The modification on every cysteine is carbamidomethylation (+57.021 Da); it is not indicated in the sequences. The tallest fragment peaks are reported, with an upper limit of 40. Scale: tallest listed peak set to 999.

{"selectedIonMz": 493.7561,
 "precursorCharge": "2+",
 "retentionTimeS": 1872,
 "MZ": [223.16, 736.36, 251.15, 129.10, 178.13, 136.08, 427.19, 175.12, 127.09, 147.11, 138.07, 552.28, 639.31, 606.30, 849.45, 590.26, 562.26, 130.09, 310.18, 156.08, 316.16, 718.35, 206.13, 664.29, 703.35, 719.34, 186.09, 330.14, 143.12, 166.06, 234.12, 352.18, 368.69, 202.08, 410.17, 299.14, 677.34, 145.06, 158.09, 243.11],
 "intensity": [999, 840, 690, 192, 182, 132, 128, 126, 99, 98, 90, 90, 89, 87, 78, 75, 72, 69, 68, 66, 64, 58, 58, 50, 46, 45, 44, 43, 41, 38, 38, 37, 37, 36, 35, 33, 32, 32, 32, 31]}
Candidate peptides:
1. HLPSGGQYK (prob. 99%)
Elemental formula: C44H67N13O13
Mass error: -0.5 ppm
Explained intensity: 78%
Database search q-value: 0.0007
Protein's organism: Homo sapiens
Order not shown by the fragments: G5-Q7
Peak assignments: 223.16 [a2]; 736.36 [y7]; 251.15 [b2]; 129.10 [y1-18]; 136.08 [imm. Y]; 427.19 [int. PSGGQ]; 147.11 [y1]; 552.28 [y5]; 639.31 [y6]; 849.45 [y8]; 590.26 [int. PSGGQY]; 130.09 [y1-17]; 310.18 [y2]; 718.35 [y7-18]; 719.34 [y7-17]; 186.09 [int. GQ]; 330.14 [int. SGGQ]; 368.69 [y7^2]; 202.08 [int. SGG]; 299.14 [int. PSGG]; 677.34 [b7]; 145.06 [int. SG]; 158.09 [int. GQ-28]; 243.11 [int. GGQ]

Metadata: Biological source: Homo sapiens. The proteins underwent trypsin digestion. The mass spectrometer used was Q Exactive, with HCD as the fragmentation method.